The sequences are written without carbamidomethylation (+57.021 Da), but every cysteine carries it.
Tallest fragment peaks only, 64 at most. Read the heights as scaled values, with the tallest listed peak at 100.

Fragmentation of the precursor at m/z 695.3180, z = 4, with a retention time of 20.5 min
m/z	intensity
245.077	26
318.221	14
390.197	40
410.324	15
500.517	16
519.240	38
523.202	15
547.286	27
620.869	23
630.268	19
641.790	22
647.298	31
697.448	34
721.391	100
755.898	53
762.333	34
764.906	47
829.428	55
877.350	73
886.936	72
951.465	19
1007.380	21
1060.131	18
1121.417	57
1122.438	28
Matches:
1) RKNVAKPGVTSTSDSEDEDDQEGGEK | 90%
Calculated mass: 2777.2588 Da
Share of listed intensity explained: 78%
Bonds covered: 10 of 25
Stretches of unproven order: R1-K6, P7-D14, G23-K26
Assignments: 245.077 -> internal ED, 390.197 -> y4, 519.240 -> y5, 630.268 -> y6-NH3, 647.298 -> y6, 697.448 -> b6, 721.391 -> b14++, 755.898 -> b15-H2O++, 762.333 -> y7, 764.906 -> b15++, 829.428 -> b16++, 877.350 -> y8, 886.936 -> b17++, 951.465 -> b18++, 1121.417 -> y10

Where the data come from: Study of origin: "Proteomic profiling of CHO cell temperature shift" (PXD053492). Derived from Cricetulus griseus. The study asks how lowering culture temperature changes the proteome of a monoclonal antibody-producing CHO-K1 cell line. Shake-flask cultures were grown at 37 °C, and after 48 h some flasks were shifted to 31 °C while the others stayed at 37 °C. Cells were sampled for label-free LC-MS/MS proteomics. Digestion of the proteins employed trypsin. Instrument: Orbitrap Eclipse; fragmentation: HCD.